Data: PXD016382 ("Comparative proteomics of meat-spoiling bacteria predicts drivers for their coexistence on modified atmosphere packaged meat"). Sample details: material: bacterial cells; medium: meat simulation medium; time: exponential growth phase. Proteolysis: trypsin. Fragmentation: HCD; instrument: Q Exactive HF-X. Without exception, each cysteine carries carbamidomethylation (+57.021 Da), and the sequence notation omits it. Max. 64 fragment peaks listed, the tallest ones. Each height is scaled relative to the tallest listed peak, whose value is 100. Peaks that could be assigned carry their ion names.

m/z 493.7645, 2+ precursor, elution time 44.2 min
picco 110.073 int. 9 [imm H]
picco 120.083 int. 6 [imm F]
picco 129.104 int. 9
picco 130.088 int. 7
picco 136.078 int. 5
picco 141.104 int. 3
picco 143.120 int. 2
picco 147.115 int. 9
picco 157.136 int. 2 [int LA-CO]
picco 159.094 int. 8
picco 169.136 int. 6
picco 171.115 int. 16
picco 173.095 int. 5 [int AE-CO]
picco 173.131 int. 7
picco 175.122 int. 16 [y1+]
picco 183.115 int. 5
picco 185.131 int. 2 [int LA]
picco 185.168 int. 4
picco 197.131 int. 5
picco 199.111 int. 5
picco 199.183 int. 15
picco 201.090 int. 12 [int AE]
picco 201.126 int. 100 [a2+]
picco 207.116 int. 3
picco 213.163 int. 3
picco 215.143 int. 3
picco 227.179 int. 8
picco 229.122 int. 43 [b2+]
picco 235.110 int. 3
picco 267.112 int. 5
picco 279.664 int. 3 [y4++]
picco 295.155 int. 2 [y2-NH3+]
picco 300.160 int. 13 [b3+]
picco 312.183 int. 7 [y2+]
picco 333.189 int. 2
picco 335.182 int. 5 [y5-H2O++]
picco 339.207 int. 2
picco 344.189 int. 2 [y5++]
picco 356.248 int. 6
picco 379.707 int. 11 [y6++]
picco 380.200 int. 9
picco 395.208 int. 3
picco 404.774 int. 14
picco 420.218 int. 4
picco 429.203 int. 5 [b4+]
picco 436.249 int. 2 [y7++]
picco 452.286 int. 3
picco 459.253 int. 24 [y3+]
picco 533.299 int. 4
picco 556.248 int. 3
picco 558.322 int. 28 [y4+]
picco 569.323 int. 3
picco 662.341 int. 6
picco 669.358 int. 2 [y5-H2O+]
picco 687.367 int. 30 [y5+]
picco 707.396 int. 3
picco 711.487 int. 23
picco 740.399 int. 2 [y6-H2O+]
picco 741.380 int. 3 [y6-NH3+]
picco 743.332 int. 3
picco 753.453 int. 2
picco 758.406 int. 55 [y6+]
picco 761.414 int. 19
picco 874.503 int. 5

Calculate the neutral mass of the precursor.
The calculation (m/z − 1.00728) × 2 returns 985.514 Da.

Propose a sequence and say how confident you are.
DLAEVFHR
Confidence: high, 99%

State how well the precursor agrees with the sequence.
With a calculated m/z of 493.7563, the error comes to +16.5 ppm.

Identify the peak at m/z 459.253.
The ion at m/z 459.253 is y3+, corresponding to the last 3 residues (FHR), charge 1+.

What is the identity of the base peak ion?
m/z 201.126, ion a2+, the first 2 residues (DL), charge 1+, minus CO.